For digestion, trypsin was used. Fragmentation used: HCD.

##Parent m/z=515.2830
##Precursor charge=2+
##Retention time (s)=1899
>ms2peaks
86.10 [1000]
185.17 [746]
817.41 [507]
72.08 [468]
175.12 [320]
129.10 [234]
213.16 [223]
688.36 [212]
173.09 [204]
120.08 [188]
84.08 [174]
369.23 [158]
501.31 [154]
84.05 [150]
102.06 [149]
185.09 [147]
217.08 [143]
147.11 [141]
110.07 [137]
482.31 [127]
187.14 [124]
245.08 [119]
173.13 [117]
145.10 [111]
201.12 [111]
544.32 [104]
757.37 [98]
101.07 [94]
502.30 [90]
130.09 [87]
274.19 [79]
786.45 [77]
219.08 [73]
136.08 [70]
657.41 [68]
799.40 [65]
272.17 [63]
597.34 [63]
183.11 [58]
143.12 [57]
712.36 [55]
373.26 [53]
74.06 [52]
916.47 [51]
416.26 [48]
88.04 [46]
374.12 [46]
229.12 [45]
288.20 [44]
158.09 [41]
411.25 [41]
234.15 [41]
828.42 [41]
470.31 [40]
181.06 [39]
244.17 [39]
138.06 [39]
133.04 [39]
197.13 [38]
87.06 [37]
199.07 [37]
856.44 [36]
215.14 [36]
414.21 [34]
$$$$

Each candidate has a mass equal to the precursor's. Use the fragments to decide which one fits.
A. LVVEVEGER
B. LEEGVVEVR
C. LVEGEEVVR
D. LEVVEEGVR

Choose C, LVEGEEVVR. Count the b and y ions that match: 4 for A, 4 for B, 8 for C and 4 for D.

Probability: 0.99
Peak assignments:
y1 175.12
y2 274.19
y3 373.26
y4 502.30
y6 688.36
y7 817.41
y8 916.47
b2 213.16
y1-NH3 158.09
y7-H2O 799.40
a2 185.17
internal VE-CO 201.12
internal VE 229.12
immonium V 72.08
immonium E-H2O 84.05
immonium L/I 86.10
immonium E 102.06
Likely interfering peptide: TAVC[Carbamidomethyl]DIPPR, charge 2, m/z 514.76; its peaks: b2 173.09, y2 272.17, y3 369.23, y4 482.31, y5 597.34, y6 757.37, y7 856.44